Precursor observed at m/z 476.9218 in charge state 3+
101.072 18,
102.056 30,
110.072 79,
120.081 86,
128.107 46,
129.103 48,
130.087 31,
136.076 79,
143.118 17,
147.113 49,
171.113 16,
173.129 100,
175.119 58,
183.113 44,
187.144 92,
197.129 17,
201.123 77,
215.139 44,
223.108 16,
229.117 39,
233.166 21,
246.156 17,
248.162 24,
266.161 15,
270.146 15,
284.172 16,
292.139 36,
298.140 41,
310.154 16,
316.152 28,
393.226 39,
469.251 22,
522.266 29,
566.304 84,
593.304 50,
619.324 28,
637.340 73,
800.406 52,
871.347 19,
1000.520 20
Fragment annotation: y1 147.11, y4 469.25, y5 566.30, y6 637.34, y7 800.41, y9 1000.52, b2 201.12, y1-H2O 129.10, y1-NH3 130.09, b2-H2O 183.11, a2 173.13, int. TL-CO 187.14, int. TL-H2O 197.13, int. TL 215.14, int. LD 229.12, int. PH[+57.0215] 292.14, int. LDS-H2O 298.14, int. LDS 316.15, immonium H 110.07, immonium Y 136.08
Top hit: VTLDSLYAPH[+57.0215]AGK
Conf.: likely
Not ruled out: none

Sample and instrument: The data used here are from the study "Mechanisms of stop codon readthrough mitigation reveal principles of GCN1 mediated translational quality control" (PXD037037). The study covers Caenorhabditis elegans and Homo sapiens. Proteins were digested with trypsin. Instrument and fragmentation method: Q Exactive HF, HCD.